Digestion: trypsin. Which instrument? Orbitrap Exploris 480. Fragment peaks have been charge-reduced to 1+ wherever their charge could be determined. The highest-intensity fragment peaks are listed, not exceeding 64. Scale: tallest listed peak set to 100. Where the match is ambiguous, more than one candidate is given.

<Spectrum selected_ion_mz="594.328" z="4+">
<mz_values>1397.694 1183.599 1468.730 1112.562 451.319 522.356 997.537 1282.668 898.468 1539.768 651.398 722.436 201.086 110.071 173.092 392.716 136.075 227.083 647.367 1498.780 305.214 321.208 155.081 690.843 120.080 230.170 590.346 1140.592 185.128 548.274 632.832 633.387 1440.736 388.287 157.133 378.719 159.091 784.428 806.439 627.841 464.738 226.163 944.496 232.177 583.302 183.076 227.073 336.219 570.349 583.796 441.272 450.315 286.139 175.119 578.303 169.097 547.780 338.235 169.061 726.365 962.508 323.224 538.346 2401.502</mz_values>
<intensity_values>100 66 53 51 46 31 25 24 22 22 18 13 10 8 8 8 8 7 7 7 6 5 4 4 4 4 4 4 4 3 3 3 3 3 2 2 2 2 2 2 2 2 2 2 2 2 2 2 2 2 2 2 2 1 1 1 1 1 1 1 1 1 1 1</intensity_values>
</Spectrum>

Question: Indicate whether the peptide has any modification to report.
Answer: Yes. The peptide carries the following: a TMTpro tag on the N-terminus and a TMTpro tag on K18.

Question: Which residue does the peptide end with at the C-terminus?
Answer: Lysine, i.e. K.

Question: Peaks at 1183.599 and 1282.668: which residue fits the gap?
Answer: The step is 99.069; valine (V) has residue mass 99.068 and matches it.

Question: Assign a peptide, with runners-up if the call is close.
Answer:
  (tmtpro)-AVDGHNVDAVDAAIAEAK(tmtpro) | 99%

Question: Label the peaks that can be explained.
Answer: 451.319 = y1, 226.163 = y1^2, 522.356 = y2, 651.398 = y3, 722.436 = y4, 590.346 = b3, 647.367 = b4, 784.428 = b5, 392.716 = b5^2, 898.468 = b6, 997.537 = b7, 1112.562 = b8, 1183.599 = b9, 1282.668 = b10, 1397.694 = b11, 1468.730 = b12, 1539.768 = b13, 633.387 = y3-H2O, 547.780 = b8-H2O^2, 548.274 = b8-NH3^2, 583.302 = b9-H2O^2, 583.796 = b9-NH3^2, 632.832 = b10-H2O^2, 690.843 = b11-NH3^2, 1440.736 = a12, 157.133 = internal-AI-CO, 173.092 = internal-AE-CO, 183.076 = internal-AE-H2O, 185.128 = internal-AI, 201.086 = internal-AE, 286.139 = internal-VDA, 110.071 = imm. H, 305.214 = intact tag

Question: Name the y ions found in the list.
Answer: y1, y2, y3 and y4.

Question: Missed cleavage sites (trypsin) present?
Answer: No missed cleavages.